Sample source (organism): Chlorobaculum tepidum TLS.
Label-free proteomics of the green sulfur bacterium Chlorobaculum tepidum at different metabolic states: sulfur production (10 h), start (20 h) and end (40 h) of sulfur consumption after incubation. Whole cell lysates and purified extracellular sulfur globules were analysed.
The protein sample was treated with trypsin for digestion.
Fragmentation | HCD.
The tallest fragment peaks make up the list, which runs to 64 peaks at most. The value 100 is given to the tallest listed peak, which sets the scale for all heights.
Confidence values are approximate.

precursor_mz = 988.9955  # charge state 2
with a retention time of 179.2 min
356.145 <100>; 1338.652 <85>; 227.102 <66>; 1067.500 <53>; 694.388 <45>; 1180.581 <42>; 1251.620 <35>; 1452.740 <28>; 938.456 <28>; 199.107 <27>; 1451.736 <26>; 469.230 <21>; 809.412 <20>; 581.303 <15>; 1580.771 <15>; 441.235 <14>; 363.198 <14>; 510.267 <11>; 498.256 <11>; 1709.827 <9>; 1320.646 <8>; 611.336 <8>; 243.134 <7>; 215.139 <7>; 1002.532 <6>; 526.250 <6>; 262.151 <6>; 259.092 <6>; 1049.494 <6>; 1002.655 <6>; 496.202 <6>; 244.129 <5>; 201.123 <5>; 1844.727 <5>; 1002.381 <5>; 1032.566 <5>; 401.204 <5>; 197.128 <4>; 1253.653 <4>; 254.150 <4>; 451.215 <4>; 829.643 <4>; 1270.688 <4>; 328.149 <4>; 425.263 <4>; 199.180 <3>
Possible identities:
* GLPEEISALEEDLAFTSR: 0.99
Elemental formula: C86H137N21O32
Theoretical neutral mass: 1975.9739 Da
Share of listed intensity explained: 88%
Backbone bonds with an ion: 14 of 17
From protein: C4-type zinc ribbon domain-containing protein (CT1375, Q8KCN8)
Position in protein: 11-28
Measured neutral mass: 1975.976 Da
Annotated peaks: 356.145 (int. PEE), 1338.652 (y12+), 227.102 (int. PE), 1067.500 (y9+), 694.388 (y6+), 1180.581 (y10+), 1251.620 (y11+), 1452.740 (y13+ 13C), 938.456 (y8+), 199.107 (int. PE-CO), 1451.736 (y13+), 469.230 (int. LPEE), 809.412 (y7+), 581.303 (y5+), 1580.771 (y14+), 363.198 (y3+), 510.267 (y4+), 498.256 (a5+), 1709.827 (y15+), 1320.646 (y12-H2O+), 243.134 (int. EI), 215.139 (int. EI-CO), 526.250 (b5+), 262.151 (y2+), 259.092 (int. EE), 1049.494 (y9-H2O+), 201.123 (int. IS), 401.204 (int. EISA)